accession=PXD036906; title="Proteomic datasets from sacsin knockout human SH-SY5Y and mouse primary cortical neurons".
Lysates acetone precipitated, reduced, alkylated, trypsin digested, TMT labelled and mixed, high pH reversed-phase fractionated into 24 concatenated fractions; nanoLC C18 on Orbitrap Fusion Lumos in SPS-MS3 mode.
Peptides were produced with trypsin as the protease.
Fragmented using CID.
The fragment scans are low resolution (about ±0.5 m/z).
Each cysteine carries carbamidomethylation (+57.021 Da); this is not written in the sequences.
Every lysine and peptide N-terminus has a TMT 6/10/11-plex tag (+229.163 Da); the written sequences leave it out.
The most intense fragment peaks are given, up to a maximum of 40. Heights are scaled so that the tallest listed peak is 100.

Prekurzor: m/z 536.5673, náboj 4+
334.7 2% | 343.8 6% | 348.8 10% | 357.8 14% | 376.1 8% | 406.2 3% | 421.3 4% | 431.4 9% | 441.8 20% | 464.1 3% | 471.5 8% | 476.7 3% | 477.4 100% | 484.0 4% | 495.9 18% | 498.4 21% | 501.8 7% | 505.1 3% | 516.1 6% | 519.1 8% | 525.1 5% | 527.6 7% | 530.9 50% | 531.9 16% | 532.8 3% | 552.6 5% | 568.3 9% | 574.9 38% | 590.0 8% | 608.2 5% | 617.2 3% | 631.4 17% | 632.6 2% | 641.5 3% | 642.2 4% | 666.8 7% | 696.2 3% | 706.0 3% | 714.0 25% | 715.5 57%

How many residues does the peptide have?
Residues: 13.

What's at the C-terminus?
Lysine, i.e. K.

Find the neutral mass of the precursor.
Take the m/z, subtract 1.00728, multiply what remains by 4, and you get 2142.240 Da.

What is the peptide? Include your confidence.
* PHSYPALSAEQKK (secure)

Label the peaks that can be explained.
477.4 y9(3+); 715.5 y9(2+) or y2-H2O; 574.9 y6(2+); 498.4 b7(2+); 441.8 b6(2+); 495.9 y4(2+); 631.4 y7(2+); 357.8 b4(2+); 568.3 b9-H2O(2+); 431.4 y3(2+); 376.1 y1

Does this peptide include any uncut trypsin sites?
1 left uncut: after K12.

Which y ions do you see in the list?
y1, y3, y4, y6, y7 and y9.

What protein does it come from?
Fructose-bisphosphate aldolase C (Aldoc, P05063), residues 2 to 14.

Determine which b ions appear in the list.
b4, b6 and b7.